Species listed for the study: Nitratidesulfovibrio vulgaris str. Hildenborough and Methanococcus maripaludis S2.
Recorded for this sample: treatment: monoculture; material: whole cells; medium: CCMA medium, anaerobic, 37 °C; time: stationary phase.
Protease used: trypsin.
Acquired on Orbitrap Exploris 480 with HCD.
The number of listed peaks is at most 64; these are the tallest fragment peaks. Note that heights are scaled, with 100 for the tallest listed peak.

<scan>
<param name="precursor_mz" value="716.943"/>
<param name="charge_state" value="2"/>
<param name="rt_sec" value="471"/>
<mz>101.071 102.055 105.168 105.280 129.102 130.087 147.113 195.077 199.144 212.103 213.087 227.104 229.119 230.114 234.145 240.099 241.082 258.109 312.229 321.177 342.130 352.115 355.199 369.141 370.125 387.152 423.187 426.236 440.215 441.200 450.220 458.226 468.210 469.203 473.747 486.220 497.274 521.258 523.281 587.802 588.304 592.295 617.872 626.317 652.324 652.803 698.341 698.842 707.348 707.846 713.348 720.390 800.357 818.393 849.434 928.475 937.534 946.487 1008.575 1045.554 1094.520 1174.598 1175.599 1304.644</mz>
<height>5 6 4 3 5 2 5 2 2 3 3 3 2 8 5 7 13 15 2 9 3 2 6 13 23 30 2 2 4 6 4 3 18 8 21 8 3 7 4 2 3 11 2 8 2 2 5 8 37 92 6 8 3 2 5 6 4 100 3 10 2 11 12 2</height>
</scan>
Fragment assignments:
- 147.113: y1+ +K
- 937.534: y8+
- 1008.575: y9+ +A
- 617.872: y11++ +IL
- 199.144: b2+ +VV
- 312.229: b3+ +I
- 129.102: y1-H2O+
- 130.087: y1-NH3+
- 101.071: imm. Q
Candidate: VVILAHQSRPGKK
Posterior probability: 0.90
Chemical formula: C64H113N21O16
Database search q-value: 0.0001
Likely co-fragmented peptide: QEEVPEKAAESSK (2+, m/z 716.35): y2+ 234.145, b2+ 258.109, y3+ 321.177, b3+ 387.152, y4+ 450.220, b4+ 486.220, y5+ 521.258, y6+ 592.295, y7+ 720.390, y8+ 849.434, y9+ 946.487, y10+ 1045.554, y11+ 1174.598